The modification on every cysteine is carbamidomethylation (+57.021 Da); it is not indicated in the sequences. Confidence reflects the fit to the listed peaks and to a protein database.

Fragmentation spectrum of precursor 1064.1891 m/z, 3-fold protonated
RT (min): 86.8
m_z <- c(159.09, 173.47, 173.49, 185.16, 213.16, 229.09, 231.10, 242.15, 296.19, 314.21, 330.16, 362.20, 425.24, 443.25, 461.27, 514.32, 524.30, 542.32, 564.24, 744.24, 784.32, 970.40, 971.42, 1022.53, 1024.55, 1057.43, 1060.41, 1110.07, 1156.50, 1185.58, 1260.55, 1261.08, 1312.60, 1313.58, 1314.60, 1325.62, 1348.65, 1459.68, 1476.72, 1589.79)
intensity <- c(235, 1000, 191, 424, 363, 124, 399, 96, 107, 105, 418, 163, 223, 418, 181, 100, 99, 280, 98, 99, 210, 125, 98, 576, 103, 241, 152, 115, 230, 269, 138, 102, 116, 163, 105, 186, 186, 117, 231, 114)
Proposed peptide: LVTEVIQN[-17.0265]GDDFTWIQYYPNNHVVTNK (confidence 20%) / LVTEVIQ[-17.0265]NGDDFTWIQYYPNNHVVTNK (confidence 15%) / something else (confidence 65%)
Precursor neutral mass: 3189.545 Da
Assigned peaks, taking the likeliest candidate: 1022.53 is y9 | 185.16 is a2 | 330.16 is VTE internal | 443.25 is b4 | 231.10 is TE internal | 213.16 is b2 | 542.32 is b5 | 1185.58 is y10 | 159.09 is imm. W | 1476.72 is y12 | 425.24 is b4-H2O | 1348.65 is y11 | 461.27 is y4 | 362.20 is y3 | 229.09 is NN internal | 1459.68 is y12-NH3 | 1589.79 is y13 | 296.19 is b3-H2O | 1314.60 is b12 | 314.21 is b3 | 514.32 is a5 | 524.30 is b5-H2O | 242.15 is IQ internal

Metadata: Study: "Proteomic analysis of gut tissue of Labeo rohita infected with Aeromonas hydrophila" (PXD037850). This sample is of Labeo rohita origin. Sample details: material: intestine tissue; treatment: vehicle (PBS injection); time: 48 hours post infection. Proteins were digested with trypsin. Peptides were fragmented with HCD and the spectra were recorded on Orbitrap Fusion.